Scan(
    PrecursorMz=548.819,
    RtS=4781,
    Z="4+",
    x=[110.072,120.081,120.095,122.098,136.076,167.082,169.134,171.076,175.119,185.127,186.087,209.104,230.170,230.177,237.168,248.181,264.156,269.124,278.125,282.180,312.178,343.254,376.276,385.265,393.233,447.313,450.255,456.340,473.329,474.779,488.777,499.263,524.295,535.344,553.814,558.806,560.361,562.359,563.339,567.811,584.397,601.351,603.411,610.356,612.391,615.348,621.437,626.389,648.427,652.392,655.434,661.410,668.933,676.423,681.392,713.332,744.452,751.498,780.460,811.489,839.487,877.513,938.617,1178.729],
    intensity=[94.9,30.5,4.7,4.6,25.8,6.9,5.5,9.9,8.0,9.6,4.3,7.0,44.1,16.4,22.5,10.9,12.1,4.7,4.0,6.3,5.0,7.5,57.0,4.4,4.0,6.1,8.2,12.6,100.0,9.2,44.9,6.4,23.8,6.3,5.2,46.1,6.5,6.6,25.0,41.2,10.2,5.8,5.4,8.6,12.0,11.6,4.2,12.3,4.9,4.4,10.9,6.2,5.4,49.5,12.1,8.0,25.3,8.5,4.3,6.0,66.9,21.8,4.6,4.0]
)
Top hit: [TMT6plex]-YGLIYHASLVGQTSPK[TMT6plex]
Est. probability: 99%
Alternatives: nothing close
Modifications: a TMT 6/10/11-plex tag on the N-terminus and a TMT 6/10/11-plex tag on K16
Molecular formula: C96[13C]8H164N22[15N]2O27
Calculated monoisotopic mass: 2191.2407 Da
Explained intensity: 66%
Cleavages seen: 12 of 15
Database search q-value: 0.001
Protein: Nucleolar protein 58 (NOP58, Q9Y2X3)
Taxon: Homo sapiens
Stretches of unproven order: L9-Q12
Peak labels: Imm-H = 110.072; Imm-Y = 136.076; internal GQ = 186.087; internal HA = 209.104; whole tag = 230.170; y2++ = 237.168; y1+ = 376.276; b1+ = 393.233; b2+ = 450.255; y2+ = 473.329; b6++ = 488.777; b7++ = 524.295; a3+ = 535.344; b8-H2O++ = 558.806; y3+ = 560.361; b3+ = 563.339; b8++ = 567.811; b9-H2O++ = 615.348; a4+ = 648.427; y4+ = 661.410; b4+ = 676.423; a5+ = 811.489; b5+ = 839.487

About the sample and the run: Taxonomy: Homo sapiens. Conditions of this sample: run type: fraction series; material: cells; fraction: 8. The peptides come from proteins digested with trypsin. The peptide ions were fragmented by HCD; the mass spectrometer was Q Exactive HF.